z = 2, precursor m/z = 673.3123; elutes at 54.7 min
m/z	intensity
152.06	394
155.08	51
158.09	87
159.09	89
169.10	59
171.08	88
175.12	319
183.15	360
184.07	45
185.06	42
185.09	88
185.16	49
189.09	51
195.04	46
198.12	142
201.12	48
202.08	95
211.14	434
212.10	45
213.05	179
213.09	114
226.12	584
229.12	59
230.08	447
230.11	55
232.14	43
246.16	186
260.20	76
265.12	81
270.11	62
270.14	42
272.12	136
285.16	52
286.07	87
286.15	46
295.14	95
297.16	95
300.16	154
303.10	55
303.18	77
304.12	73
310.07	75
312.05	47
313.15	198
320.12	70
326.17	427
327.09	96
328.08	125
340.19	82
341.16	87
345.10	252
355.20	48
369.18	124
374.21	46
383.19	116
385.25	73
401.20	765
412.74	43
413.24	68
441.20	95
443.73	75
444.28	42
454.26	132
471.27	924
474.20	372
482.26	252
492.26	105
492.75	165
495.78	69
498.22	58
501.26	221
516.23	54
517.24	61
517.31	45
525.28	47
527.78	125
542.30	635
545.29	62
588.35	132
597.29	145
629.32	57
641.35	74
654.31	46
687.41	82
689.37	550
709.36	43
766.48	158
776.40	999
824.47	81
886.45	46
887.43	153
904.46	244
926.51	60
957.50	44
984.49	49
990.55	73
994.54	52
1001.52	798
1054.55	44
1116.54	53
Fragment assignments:
y1: 175.12
y2: 246.16
y3: 303.18
y4: 374.21
y5: 471.27
y6: 542.30
y7: 689.37
y8: 776.40
y9: 904.46
y10: 1001.52
y10²⁺: 501.26
y11: 1116.54
b2: 230.08
b3: 345.10
y1-NH3: 158.09
y3-NH3: 286.15
y6-NH3: 525.28
y9-H2O: 886.45
y9-NH3: 887.43
y9-H2O²⁺: 443.73
y10-NH3: 984.49
y10-H2O²⁺: 492.26
y10-NH3²⁺: 492.75
b2-NH3: 213.05
b3-H2O: 327.09
b3-NH3: 328.08
a2: 202.08
int AP: 169.10
int DP-CO: 185.09
int PQ-CO: 198.12
int DP: 213.09
int PQ: 226.12
int PQS-H2O: 295.14
int APAG: 297.16
int PQS: 313.15
Possible identities:
* NDDPQSFAPAGAR, probability 0.99
Formula: C56H84N18O21
Theoretical neutral mass: 1344.6058 Da
Mass error: +3.1 ppm
Intensity explained: 54%
Protein's organism: Ruegeria pomeroyi
Precursor neutral mass: 1344.610 Da
Order not shown by the fragments: N1-D2

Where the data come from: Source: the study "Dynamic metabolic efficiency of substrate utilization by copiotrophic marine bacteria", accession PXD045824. The study's record names Alteromonas macleodii and Ruegeria pomeroyi DSS-3. The sample: strain: DSS-3; material: cells; medium: glucose + acetate. Enzyme used for proteolysis: trypsin. These spectra were measured on Orbitrap Fusion.